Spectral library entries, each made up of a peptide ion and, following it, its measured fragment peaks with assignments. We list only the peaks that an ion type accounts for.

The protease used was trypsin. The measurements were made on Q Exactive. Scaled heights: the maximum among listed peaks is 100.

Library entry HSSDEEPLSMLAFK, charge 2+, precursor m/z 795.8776
• 110.0720 | 100 immonium H
• 120.0819 | 27 immonium F
• 129.1030 | 24 y1-H2O
• 130.0864 | 13 y1-NH3
• 147.1136 | 33 y1
• 197.1039 | 6 a2
• 225.0994 | 79 b2
• 294.1826 | 35 y2
• 365.2224 | 19 y3
• 427.1606 | 6 b4
• 478.3070 | 14 y4
• 491.7095 | 6 b9²⁺
• 548.2324 | 8 b10-H2O²⁺
• 685.2492 | 31 b6
• 696.3811 | 6 y6
• 786.8786 | 37 p-H2O²⁺
• 906.5193 | 38 y8
• 964.4028 | 14 b9-H2O
• 982.4218 | 16 b9
• 1113.4558 | 20 b10
• 1164.5964 | 6 y10
• 1279.6216 | 7 y11
• 1297.5798 | 21 b12
• 1366.6654 | 32 y12
• 1453.7003 | 29 y13
Match probability: 0.99

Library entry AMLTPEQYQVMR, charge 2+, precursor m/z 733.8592
• 175.0911 | 16 a2
• 175.1204 | 6 y1
• 187.1447 | 16 internal LT-CO
• 197.1298 | 3 internal LT-H2O
• 199.1095 | 3 internal TP
• 203.0863 | 40 b2
• 215.1405 | 16 internal LT
• 227.1034 | 2 internal PE
• 306.1618 | 3 y2
• 316.1699 | 16 b3
• 355.1610 | 3 internal PEQ
• 399.2082 | 3 b4-H2O
• 417.2175 | 9 b4
• 525.7587 | 29 y8²⁺
• 533.2885 | 3 y4
• 567.2844 | 5 y9-H2O²⁺
• 576.2806 | 6 y9²⁺
• 623.8177 | 2 y10-H2O²⁺
• 696.3494 | 7 y5
• 824.4161 | 11 y6
• 953.4509 | 12 y7
• 1033.4761 | 2 y8-NH3
• 1050.5089 | 100 y8
• 1151.5616 | 17 y9
Match probability: 0.99